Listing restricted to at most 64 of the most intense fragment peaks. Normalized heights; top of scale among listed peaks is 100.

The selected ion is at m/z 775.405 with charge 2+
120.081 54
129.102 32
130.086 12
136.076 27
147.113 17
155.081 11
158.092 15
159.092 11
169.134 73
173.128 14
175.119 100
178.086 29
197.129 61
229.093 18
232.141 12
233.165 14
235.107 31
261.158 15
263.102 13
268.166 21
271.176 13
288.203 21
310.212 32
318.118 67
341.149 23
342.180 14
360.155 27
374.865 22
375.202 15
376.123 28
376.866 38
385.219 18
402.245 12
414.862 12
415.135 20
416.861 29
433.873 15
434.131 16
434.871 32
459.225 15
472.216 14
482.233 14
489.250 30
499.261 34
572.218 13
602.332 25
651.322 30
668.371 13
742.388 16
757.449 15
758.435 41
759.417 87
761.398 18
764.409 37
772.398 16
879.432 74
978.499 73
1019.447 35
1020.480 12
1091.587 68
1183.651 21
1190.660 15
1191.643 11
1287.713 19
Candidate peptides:
1. DFPVLVDLYQQGR, secure, 99%
Mods: none
Formula: C71H108N18O21
Matched intensity: 36%
Cleavages seen: 9 of 12
Order taken from the database: D1-F2, Y9-Q11
Identified fragments:
120.081 → Imm-F
136.076 → Imm-Y
158.092 → y1-NH3
175.119 → y1
232.141 → y2
235.107 → a2
263.102 → b2
310.212 → internal-PVL
360.155 → b3
459.225 → b4
651.322 → y5
764.409 → y6
879.432 → y7
978.499 → y8
1091.587 → y9
1190.660 → y10
1287.713 → y11

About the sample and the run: Enzyme used for proteolysis: trypsin. Acquisition details: instrument Q Exactive HF, fragmentation HCD.